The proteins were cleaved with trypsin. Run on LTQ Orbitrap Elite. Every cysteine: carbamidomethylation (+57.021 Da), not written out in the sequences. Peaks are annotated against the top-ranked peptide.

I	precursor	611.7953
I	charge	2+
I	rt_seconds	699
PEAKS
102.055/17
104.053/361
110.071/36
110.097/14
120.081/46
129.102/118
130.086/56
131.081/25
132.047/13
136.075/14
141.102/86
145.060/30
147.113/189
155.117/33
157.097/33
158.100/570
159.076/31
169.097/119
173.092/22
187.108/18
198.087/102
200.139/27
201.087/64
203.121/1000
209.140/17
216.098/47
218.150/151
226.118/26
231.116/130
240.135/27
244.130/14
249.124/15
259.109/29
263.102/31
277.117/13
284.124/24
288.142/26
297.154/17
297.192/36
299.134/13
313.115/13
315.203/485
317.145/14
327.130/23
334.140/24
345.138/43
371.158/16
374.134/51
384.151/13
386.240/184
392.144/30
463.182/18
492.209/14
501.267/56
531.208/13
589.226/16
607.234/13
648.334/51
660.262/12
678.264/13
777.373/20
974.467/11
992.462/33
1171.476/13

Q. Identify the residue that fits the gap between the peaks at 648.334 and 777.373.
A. The spacing of 129.039 matches glutamate (E), whose residue mass is 129.043.

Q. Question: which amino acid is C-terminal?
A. Lysine [K].

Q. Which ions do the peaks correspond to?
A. immonium E at 102.055, immonium M at 104.053, immonium F at 120.081, y1-H2O at 129.102, y1-NH3 at 130.086, SA-CO internal at 131.081, AP-CO internal at 141.102, GS internal at 145.060, y1 at 147.113, VG internal at 157.097, SA internal at 159.076, AP internal at 169.097, AE-CO internal at 173.092, GSA-H2O internal at 198.087, y2-H2O at 200.139, AE internal at 201.087, a2 at 203.121, GSA internal at 216.098, y2 at 218.150, VGS-H2O internal at 226.118, b2 at 231.116, APA internal at 240.135, VGS internal at 244.130, EF-CO internal at 249.124, EF-H2O internal at 259.109, FD internal at 263.102, EF internal at 277.117, DAP internal at 284.124, y3-H2O at 297.192, y3 at 315.203, FDA internal at 334.140, GSAE internal at 345.138, EFD-H2O internal at 374.134, y4 at 386.240, EFD internal at 392.144, AEFD internal at 463.182, y5 at 501.267, y6 at 648.334, y7 at 777.373, y10-H2O at 974.467, y10 at 992.462

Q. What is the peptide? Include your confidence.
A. {"MVGSAEFDAPAK": "99%"}

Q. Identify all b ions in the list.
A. b2.

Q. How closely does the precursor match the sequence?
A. From the calculated m/z, 611.7923, an error of +5.0 ppm follows.

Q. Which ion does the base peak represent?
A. Assignment for m/z 203.121: a2, i.e. the first 2 residues (MV), charge 1+, minus CO.